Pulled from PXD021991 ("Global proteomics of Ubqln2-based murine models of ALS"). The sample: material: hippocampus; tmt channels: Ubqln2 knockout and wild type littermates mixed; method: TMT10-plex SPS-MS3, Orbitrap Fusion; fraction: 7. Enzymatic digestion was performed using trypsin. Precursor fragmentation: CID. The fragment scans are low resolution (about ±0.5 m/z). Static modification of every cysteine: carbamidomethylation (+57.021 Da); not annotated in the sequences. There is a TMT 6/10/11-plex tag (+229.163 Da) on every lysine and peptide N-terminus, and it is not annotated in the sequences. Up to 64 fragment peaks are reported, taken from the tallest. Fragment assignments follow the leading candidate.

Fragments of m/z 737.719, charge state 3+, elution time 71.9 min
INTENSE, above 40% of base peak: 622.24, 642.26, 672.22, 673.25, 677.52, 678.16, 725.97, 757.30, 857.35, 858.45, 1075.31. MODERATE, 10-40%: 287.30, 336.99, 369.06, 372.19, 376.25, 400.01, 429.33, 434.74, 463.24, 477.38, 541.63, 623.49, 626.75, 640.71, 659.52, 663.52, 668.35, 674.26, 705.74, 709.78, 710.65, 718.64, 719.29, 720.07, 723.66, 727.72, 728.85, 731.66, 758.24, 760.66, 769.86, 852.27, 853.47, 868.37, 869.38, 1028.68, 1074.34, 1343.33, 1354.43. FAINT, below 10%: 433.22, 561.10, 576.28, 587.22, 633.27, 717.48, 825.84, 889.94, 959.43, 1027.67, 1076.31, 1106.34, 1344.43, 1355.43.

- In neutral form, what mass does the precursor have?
  The expression (m/z − 1.00728) × 3 evaluates to 2210.135 Da.

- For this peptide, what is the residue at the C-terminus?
  Arginine (R)

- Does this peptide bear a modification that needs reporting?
  None.

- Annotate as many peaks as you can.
  376.25 is y3, 433.22 is y4, 561.10 is y5, 757.30 is y7, 959.43 is y9, 672.22 is y13²⁺, 868.37 is b6, 434.74 is b6²⁺, 576.28 is b9²⁺, 626.75 is b10²⁺, 677.52 is b11²⁺, 727.72 is b12²⁺, 825.84 is b14²⁺, 889.94 is b15²⁺, 668.35 is b11-H2O²⁺, 758.24 is y7 13C, 869.38 is b6 13C

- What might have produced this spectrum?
  SHVLAMPGETTTPVQGSNR
Confidence in the match: confident, 99%

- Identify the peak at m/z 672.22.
  The ion y13²⁺ gives the peak at m/z 672.22; it corresponds to the last 13 residues (PGETTTPVQGSNR), charge 2+.

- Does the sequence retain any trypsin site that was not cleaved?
  Missed cleavages: none.

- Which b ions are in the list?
  b6, b9, b10, b11, b12, b14 and b15.

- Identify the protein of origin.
  Zinc finger CCCH-type antiviral protein 1 (Zc3hav1, Q3UPF5, Mus musculus), residues 516 to 534.